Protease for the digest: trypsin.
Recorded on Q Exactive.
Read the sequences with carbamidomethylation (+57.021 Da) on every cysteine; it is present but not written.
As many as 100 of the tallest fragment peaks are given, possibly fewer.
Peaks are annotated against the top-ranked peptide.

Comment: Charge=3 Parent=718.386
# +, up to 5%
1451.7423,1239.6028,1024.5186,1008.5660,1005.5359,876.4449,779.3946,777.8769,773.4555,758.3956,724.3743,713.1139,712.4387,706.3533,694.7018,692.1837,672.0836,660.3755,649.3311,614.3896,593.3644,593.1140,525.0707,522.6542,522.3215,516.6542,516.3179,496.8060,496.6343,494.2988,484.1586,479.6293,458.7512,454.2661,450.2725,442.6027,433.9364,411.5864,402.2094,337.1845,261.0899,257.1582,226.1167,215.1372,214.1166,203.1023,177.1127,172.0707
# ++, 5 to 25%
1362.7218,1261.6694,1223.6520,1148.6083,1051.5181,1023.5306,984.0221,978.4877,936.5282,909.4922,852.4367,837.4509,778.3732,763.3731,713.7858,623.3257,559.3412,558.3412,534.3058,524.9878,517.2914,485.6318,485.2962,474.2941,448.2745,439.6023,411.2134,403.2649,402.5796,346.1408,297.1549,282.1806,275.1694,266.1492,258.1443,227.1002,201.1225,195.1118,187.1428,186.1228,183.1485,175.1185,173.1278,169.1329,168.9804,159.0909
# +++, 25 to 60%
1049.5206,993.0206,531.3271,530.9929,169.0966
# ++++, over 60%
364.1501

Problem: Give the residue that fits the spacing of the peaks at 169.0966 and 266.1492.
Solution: The match is proline (P): gap 97.0526, residue mass 97.0528.

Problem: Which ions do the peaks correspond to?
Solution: b2 = 169.0966, y2-18 = 257.1582, y2-17 = 258.1443, b3 = 266.1492, y2 = 275.1694, int. PAL = 282.1806, b4 = 337.1845, y3 = 403.2649, b5 = 450.2725, y4 = 534.3058, int. PALFGH = 623.3257, y5 = 649.3311, y19^3 = 694.7018, y6 = 778.3732, y15^2 = 852.4367, y8 = 978.4877, y18-18^2 = 984.0221, y18^2 = 993.0206, b10 = 1005.5359, y9 = 1049.5206, y10 = 1148.6083, y11 = 1261.6694, y12 = 1362.7218

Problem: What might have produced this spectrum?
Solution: APPALFGHTLVASLEDMKQK (confidence 0.99)